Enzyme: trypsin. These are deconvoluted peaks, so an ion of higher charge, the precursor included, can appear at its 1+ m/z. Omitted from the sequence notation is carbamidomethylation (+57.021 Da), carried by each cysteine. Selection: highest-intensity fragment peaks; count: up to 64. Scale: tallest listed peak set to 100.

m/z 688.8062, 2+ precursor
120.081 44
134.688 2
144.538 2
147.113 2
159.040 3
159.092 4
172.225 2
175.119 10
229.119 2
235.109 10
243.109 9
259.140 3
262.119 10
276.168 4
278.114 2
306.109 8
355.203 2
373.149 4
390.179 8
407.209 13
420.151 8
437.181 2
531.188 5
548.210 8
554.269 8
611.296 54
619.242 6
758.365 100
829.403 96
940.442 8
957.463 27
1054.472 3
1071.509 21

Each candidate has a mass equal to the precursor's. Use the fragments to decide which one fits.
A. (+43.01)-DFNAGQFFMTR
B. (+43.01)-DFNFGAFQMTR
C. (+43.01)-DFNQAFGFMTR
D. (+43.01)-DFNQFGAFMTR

Choice C ((+43.01)-DFNQAFGFMTR).

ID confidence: strong, 85%
Interpreted peaks:
y(1)	175.12
y(2)	276.17
y(3)	407.21
y(4)	554.27
y(5)	611.30
y(6)	758.37
y(7)	829.40
y(8)	957.46
y(9)	1071.51
b(1)	159.04
b(2)	306.11
b(3)	420.15
b(4)	548.21
b(5)	619.24
y(2)-NH3	259.14
y(3)-NH3	390.18
y(8)-NH3	940.44
y(9)-NH3	1054.47
b(4)-NH3	531.19
a(2)	278.11
internal-NQ	243.11
internal-FN	262.12
F immonium	120.08